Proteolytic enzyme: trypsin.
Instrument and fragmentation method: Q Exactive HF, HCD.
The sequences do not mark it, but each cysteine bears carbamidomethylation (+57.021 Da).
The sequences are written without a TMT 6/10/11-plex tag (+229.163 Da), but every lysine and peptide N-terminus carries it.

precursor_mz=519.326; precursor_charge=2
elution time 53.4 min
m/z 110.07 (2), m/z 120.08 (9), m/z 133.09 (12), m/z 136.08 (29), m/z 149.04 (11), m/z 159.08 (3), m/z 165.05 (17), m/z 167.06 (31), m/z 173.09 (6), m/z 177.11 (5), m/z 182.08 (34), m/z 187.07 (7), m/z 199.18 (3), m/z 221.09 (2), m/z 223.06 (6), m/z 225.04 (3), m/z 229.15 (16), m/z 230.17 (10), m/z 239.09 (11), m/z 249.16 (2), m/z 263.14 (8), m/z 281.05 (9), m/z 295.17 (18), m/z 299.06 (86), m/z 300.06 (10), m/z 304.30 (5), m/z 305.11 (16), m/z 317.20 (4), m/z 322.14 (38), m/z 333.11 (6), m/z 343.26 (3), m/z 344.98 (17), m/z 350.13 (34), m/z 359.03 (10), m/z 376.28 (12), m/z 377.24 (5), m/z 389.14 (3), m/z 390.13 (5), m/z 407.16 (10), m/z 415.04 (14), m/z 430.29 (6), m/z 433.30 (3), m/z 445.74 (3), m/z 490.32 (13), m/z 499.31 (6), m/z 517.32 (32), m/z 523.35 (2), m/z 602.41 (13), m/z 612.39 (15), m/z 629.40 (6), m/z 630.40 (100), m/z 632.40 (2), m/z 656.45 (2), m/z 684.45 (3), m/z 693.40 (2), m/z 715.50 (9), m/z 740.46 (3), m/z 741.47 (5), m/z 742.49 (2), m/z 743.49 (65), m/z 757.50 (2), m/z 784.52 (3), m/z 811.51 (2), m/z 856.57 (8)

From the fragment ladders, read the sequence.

The precursor at m/z 519.326, charge 2+, has a neutral mass of 1036.637 Da.

b ladder (N-terminus first), start = proton (1.007):
b1 317.20: +316.19 = S with the terminal +229.16
b2 430.29: +113.09 = L/I
b3 517.32: +87.03 = S
b4 630.40: +113.08 = L/I
b5 743.49: +113.09 = L/I
b6 856.57: +113.08 = L/I
Delta mass, final b ion to full peptide (MH+ minus water): 163.06 = Y

Record: peptide SLSLILY, matched; mass 1036.637 Da, calculated. Note that the steps do not separate L from I.

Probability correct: 95%
Ions assigned: y1 (182.08), y2 (295.17), b1 (317.20), b2 (430.29), b3 (517.32), b4 (630.40), b5 (743.49), b6 (856.57), b3-18 (499.31), b4-18 (612.39), a4 (602.41), a5 (715.50), immonium Y (136.08), cleaved tag (230.17)